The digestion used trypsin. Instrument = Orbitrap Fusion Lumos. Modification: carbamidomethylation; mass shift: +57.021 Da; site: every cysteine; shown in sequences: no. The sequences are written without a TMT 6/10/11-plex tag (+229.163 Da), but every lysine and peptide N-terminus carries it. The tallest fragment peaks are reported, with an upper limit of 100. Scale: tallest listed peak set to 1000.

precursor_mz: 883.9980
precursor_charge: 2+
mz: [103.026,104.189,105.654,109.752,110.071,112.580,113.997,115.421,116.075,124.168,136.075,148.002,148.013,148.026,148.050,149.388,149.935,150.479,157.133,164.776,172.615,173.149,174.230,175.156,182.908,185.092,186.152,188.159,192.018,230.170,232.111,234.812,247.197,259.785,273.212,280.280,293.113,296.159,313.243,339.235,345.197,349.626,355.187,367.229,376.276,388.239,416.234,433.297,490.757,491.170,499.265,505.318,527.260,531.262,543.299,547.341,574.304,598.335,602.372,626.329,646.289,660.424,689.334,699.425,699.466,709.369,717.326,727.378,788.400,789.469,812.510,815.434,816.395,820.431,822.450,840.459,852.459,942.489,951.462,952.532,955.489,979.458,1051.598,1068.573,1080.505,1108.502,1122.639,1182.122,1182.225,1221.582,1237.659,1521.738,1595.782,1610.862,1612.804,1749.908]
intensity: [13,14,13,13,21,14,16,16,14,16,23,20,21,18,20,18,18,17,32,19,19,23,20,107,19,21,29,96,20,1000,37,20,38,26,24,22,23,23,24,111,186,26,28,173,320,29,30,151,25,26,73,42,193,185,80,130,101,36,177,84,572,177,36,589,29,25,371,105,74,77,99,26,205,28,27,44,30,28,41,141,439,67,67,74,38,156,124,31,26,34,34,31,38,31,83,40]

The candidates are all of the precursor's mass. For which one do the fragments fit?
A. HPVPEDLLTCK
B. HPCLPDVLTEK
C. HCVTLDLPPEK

Choice C (HCVTLDLPPEK).

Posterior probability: 99%
Explained peaks:
* 110.071 = Imm-H
* 230.170 = cleaved tag
* 339.235 = a1
* 367.229 = b1
* 376.276 = y1
* 499.265 = a2
* 505.318 = y2
* 527.260 = b2
* 598.335 = a3
* 602.372 = y3
* 626.329 = b3
* 699.425 = y4
* 709.369 = b4-H2O
* 727.378 = b4
* 812.510 = y5
* 822.450 = b5-H2O
* 840.459 = b5
* 955.489 = b6
* 1068.573 = b7